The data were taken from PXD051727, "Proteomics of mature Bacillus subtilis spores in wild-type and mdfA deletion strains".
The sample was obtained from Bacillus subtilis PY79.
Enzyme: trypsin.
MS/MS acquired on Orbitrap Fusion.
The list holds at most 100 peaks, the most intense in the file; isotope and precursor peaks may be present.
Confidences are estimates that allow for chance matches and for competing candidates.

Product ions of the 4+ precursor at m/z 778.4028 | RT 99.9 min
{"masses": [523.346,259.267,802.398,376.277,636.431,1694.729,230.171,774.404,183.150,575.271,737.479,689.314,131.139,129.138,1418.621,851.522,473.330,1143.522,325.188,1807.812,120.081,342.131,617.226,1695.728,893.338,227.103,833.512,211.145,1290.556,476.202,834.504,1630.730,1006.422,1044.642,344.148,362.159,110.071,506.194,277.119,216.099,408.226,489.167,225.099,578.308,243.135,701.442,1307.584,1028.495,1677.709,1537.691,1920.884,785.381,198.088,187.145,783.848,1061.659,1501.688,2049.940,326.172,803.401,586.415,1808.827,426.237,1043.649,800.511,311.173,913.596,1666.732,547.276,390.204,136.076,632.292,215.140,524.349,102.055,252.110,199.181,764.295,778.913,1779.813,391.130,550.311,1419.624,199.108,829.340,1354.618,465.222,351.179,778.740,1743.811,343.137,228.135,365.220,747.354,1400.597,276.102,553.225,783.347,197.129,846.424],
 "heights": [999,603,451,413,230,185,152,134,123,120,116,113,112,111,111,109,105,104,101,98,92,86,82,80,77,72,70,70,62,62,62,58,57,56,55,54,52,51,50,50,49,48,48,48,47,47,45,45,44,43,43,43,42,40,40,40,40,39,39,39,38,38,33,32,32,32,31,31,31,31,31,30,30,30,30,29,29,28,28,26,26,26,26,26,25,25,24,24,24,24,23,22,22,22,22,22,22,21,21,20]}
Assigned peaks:
imm(E) 102.055
imm(H) 110.071
imm(F) 120.081
reporter 129.138
reporter 131.139
int LP-CO 183.150
int TL-CO 187.145
int TL-H2O 197.129
int NT-H2O 198.088
int PE-CO 199.108
int LP 211.145
int TL 215.140
int NT 216.099
b2 225.099
int PE 227.103
int LN 228.135
intact tag 230.171
int EL 243.135
int HN 252.110
int M[Oxidation]Q 276.102
int FE 277.119
int PLN 325.188
int PED 342.131
int PED iso1 343.137
b3-H2O 344.148
int HNV 351.179
b3 362.159
y1 376.277
int FEL 390.204
int DM[Oxidation]Q 391.130
int PLNT 426.237
b4 476.202
int PEDM[Oxidation] 489.167
y2 523.346
y2 iso1 524.349
a5 547.276
b5 575.271
int PEDM[Oxidation]Q 617.226
b6 632.292
y3 636.431
b7 689.314
y4 737.479
int PEDM[Oxidation]QF 764.295
a8 774.404
b14^2+ 783.347
b14^2+ iso1 783.848
b8 802.398
b8 iso1 803.401
y5-H2O 833.512
y5 851.522
b10 1028.495
y7-H2O 1043.649
y7-NH3 1044.642
y7 1061.659
b11 1143.522
b12 1290.556
b13-CH4SO 1354.618
b13-H2O 1400.597
b13 1418.621
b13 iso1 1419.624
b14-CH4SO 1501.688
b15-CH4SO 1630.730
a15 1666.732
b15-NH3 1677.709
b15 1694.729
b15 iso1 1695.728
b16-CH4SO 1743.811
a16 1779.813
b16 1807.812
b16 iso1 1808.827
b17 1920.884
b18 2049.940
Peptide call: SHHNVGGLPEDM[Oxidation]QFELIEPLNTLFK[TMT6plex]
Match probability: 0.99
Formula: C137[13C]4H217N34[15N]O42S
Calculated monoisotopic mass: 3109.5746 Da
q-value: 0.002
Residues the ladder does not order: S1-H2, P9-E10, P19-L20